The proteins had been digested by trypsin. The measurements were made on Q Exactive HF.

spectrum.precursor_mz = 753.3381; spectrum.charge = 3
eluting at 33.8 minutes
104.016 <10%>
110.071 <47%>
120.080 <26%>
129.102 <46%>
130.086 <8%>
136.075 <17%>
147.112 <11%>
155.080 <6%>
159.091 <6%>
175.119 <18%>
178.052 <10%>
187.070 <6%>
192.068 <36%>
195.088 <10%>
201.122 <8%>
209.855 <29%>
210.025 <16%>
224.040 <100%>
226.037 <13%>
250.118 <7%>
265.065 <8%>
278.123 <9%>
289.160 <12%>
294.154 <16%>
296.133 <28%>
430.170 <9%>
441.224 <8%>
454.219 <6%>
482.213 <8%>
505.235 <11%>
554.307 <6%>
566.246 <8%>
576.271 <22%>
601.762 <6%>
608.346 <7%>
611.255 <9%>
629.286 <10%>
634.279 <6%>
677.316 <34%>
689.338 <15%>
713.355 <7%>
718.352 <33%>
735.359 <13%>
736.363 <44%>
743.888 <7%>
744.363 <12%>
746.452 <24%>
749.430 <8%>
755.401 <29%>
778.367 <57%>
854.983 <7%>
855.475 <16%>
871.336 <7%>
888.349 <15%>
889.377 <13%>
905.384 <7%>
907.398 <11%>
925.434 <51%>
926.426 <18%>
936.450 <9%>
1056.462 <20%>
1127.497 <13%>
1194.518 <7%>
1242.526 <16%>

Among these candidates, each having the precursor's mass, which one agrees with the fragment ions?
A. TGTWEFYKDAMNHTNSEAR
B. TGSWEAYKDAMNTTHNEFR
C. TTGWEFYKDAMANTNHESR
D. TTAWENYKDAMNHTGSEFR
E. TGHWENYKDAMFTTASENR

Option E. Matched b and y ions: 3 for A, 1 for B, 1 for C, 2 for D and 16 for E.

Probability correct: 99%
Peak labels:
- y7, 778.367
- y8, 925.434
- immonium H, 110.071
- y6, 677.316
- b3, 296.133
- immonium F, 120.080
- y5, 576.271
- y9, 1056.462
- y1, 175.119
- immonium Y, 136.075
- y11, 1242.526
- b7, 888.349
- y10, 1127.497
- y2, 289.160
- y4, 505.235
- int(GH), 195.088
- b3-H2O, 278.123
- b5, 611.255
- int(WEN), 430.170
- b9++, 566.246
- b4, 482.213
- b7-NH3, 871.336
- int(DA), 187.070
- immonium W, 159.091
- b10++, 601.762
- y8-H2O++, 454.219